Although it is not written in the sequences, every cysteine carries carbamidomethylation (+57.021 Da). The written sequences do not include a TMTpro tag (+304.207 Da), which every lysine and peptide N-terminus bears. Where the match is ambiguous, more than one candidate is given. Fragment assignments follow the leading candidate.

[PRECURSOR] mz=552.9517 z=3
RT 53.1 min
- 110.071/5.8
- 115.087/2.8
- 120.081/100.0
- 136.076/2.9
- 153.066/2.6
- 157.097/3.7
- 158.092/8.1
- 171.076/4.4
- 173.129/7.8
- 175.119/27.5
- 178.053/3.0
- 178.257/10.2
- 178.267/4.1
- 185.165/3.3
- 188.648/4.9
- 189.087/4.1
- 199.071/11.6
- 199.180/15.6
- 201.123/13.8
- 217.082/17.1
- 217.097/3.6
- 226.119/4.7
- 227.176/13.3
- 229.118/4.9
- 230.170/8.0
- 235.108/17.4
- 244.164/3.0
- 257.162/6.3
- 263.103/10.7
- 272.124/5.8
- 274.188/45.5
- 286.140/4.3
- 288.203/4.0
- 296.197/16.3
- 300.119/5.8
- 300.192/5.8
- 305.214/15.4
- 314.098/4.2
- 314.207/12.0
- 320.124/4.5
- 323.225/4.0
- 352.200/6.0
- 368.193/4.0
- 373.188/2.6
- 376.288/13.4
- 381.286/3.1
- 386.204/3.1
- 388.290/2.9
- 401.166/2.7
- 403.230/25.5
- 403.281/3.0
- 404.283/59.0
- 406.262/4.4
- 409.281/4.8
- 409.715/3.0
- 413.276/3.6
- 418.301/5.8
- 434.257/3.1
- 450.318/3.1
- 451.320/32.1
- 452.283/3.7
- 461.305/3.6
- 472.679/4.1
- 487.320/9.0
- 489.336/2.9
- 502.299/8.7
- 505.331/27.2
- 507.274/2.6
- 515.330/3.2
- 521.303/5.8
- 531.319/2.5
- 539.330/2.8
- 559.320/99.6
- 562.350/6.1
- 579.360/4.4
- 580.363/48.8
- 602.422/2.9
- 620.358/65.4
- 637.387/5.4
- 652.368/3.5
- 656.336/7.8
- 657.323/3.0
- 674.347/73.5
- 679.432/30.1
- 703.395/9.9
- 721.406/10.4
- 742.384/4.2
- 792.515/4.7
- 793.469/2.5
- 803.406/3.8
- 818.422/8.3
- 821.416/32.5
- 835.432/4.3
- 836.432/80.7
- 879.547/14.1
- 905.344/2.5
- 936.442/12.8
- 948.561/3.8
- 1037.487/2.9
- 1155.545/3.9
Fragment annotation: y1+ +R = 175.119, y2+ +V = 274.188, y3+ +E = 403.230, y4+ +V = 502.299, y5+ +G = 559.320, y6+ +D = 674.347, y7+ +F = 821.416, y8+ +D = 936.442, y9+ +T = 1037.487, b1+ +V = 404.283, b2+ +T = 505.331, b3+ +D = 620.358, b4+ +T = 721.406, b5+ +D = 836.432, b8+ +FDG = 1155.545, y1-NH3+ = 158.092, y2-NH3+ = 257.162, y3-NH3+ = 386.204, y6-H2O+ = 656.336, y6-NH3+ = 657.323, y7-H2O+ = 803.406, b2-H2O+ = 487.320, b4-H2O+ = 703.395, b5-H2O+ = 818.422, a1+ = 376.288, GV internal = 157.097, TD-CO internal = 189.087, TD-H2O internal = 199.071, VE-CO internal = 201.123, TD internal = 217.082, VE internal = 229.118, DF-CO internal = 235.108, DF internal = 263.103, DGV internal = 272.124, GVE internal = 286.140, FDG internal = 320.124, DGVE internal = 401.166, immonium F = 120.081, intact tag = 305.214
Peptide call: VTDTDFDGVEVR - 99%
Calculated monoisotopic mass: 1655.8327 Da
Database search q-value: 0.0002
Observed mass: 1655.833 Da
Order taken from the database: none

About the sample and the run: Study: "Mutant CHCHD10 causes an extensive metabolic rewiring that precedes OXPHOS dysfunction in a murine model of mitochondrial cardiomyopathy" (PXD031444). Origin (species): Mus musculus. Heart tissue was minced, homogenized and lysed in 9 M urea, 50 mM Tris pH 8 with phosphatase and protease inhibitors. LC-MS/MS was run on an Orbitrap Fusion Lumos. Sample details: material: heart. Proteolysis: trypsin. Fragmentation: HCD; instrument: Orbitrap Fusion Lumos.